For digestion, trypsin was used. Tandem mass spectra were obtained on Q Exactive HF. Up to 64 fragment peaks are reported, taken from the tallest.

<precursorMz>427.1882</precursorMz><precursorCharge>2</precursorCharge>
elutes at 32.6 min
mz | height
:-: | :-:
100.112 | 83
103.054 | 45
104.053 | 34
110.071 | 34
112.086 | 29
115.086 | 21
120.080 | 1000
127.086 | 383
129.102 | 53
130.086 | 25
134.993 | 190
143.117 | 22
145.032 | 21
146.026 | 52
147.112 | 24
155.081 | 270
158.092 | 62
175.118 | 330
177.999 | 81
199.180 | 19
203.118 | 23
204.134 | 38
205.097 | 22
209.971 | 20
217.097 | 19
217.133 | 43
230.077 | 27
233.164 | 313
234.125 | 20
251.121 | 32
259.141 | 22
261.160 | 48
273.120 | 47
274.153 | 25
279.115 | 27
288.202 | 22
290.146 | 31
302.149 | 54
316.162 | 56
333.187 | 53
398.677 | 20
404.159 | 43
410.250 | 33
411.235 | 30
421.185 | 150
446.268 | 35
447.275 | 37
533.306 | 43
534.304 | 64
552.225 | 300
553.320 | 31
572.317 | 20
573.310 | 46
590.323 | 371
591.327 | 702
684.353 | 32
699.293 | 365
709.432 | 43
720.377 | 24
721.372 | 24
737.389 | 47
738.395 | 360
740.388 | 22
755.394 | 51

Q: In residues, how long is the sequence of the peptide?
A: The peptide has 7 residues.

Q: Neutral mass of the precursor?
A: 852.362 Da, which is the difference m/z − 1.00728 multiplied by 2.

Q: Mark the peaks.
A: y_1 +R at 175.118 | y_2 +D at 290.146 | y_3 +M at 421.185 | y_4 +M at 552.225 | y_5 +F at 699.293 | y_6^2 +P at 398.677 | b_2 +GP at 155.081 | b_3 +F at 302.149 | y_1-17 at 158.092 | y_2-17 at 273.120 | y_3-17 at 404.159 | a_2 at 127.086 | a_3 at 274.153 | internal FM-28 at 251.121 | internal FM at 279.115 | Imm-M at 104.053 | Imm-R-17 at 112.086 | Imm-F at 120.080

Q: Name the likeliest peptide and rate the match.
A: GPFMMDR
ID confidence: 99%
Lower-ranked matches: none close
Probably co-isolated: LFGSIGTR [z=2] - b_2 at 261.160 | y_3 at 333.187 | y_4 at 446.268 | y_5 at 533.306 | y_6 at 590.323 | y_7 at 737.389